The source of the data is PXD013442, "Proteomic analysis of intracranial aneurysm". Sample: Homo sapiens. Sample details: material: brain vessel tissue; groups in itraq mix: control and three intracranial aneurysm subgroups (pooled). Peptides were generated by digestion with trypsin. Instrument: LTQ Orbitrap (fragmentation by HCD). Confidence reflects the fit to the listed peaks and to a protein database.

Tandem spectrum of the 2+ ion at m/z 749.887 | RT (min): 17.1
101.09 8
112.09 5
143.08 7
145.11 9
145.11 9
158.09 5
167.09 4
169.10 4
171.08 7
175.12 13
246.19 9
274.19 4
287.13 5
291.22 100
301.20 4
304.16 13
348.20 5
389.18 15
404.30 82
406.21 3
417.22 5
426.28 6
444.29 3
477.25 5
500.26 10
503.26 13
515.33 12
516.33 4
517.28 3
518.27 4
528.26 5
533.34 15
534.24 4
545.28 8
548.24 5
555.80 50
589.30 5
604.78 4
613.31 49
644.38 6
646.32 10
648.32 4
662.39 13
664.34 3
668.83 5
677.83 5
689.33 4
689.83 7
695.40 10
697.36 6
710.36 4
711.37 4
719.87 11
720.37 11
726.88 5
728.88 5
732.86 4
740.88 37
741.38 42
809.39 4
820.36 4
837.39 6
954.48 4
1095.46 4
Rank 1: [+144.1021]-EDRYEEEIK[+144.1021], confident
Elemental formula: C59[13C]6H103N15[15N]2O23
Matched intensity: 66%
Cleavages seen: 7 of 8
Taxon: Homo sapiens
Neutral mass: 1497.759 Da
Residues whose order the peaks leave open: Y4-E5
Labelled peaks:
291.22	y1
404.30	y2
555.80	y7^2
613.31	y8^2
741.38	prec-NH3^2
740.88	prec-H2O^2
533.34	y3
389.18	b2
662.39	y4
515.33	y3-H2O
145.11	cleaved tag
545.28	b3
644.38	y4-H2O
837.39	b5
528.26	b3-NH3
548.24	b7^2
112.09	Imm-R-NH3
1095.46	b7
809.39	a5
954.48	y6
274.19	y1-NH3
604.78	b8^2
820.36	b5-NH3
517.28	a3